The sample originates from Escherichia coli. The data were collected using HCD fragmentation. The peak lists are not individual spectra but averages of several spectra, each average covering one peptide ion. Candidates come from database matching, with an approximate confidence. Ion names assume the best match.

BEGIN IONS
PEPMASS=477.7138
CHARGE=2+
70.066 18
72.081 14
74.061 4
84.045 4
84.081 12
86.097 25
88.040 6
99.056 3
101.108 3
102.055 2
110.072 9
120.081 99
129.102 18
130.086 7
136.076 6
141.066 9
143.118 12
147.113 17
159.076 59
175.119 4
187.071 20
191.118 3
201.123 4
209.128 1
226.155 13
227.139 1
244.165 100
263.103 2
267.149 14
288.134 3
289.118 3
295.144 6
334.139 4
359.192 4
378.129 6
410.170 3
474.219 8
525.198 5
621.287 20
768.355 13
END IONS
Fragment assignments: 244.165 (y2), 120.081 (immonium F), 159.076 (a2), 187.071 (b2), 621.287 (y5), 70.066 (immonium P), 129.102 (y1-H2O), 147.113 (y1), 267.149 (FF-CO internal), 226.155 (y2-H2O), 768.355 (y6), 84.081 (immonium K-NH3), 474.219 (y4), 130.086 (y1-NH3), 295.144 (FF internal), 88.040 (a1), 378.129 (FDD internal), 525.198 (FFDD internal), 334.139 (b3), 359.192 (y3), 410.170 (FFD internal), 101.108 (immonium K), 263.103 (FD internal), 227.139 (y2-NH3)
Suggested sequence: DAFFDDPK
Confidence: high
Elemental formula: C44H59N9O15; Share of listed intensity explained: 81%; Source protein: Glutamate/aspartate import ATP-binding protein GltL (gltL, P0AAG3); Residues: 221-228